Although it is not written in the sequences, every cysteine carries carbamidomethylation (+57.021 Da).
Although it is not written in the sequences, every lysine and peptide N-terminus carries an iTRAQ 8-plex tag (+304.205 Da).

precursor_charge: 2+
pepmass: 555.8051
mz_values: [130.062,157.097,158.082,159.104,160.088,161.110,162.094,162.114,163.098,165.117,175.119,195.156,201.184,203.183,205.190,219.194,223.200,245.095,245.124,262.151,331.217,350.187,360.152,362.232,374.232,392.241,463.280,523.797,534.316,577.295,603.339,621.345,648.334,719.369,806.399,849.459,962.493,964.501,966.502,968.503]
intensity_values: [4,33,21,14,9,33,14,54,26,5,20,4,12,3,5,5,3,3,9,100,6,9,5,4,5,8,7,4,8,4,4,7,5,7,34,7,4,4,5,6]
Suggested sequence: SAASLN(deam)SR - secure, 99%
PTMs: deamidation on N6
Explained intensity: 36%
Bonds covered: 6 of 7
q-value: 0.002
Organism: Bos taurus
Neutral mass: 1109.596 Da
Order not fixed by the main ion series: L5-N6
Peak annotations: [(262.151, "y(2)"), (175.119, "y(1)"), (245.124, "y(2)-NH3"), (392.241, "b(1)"), (534.316, "b(3)"), (849.459, "b(6)"), (719.369, "y(7)"), (621.345, "b(4)"), (463.280, "b(2)"), (648.334, "y(6)"), (360.152, "y(3)-NH3"), (577.295, "y(5)"), (603.339, "b(4)-H2O")]

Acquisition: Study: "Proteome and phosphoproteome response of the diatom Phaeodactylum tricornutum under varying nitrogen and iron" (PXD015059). Species of origin: Phaeodactylum tricornutum. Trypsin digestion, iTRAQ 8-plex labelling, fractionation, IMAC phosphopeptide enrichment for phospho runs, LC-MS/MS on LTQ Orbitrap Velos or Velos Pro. Sample conditions: material: cells. The peptides result from digestion with trypsin. MS used: LTQ Orbitrap Velos.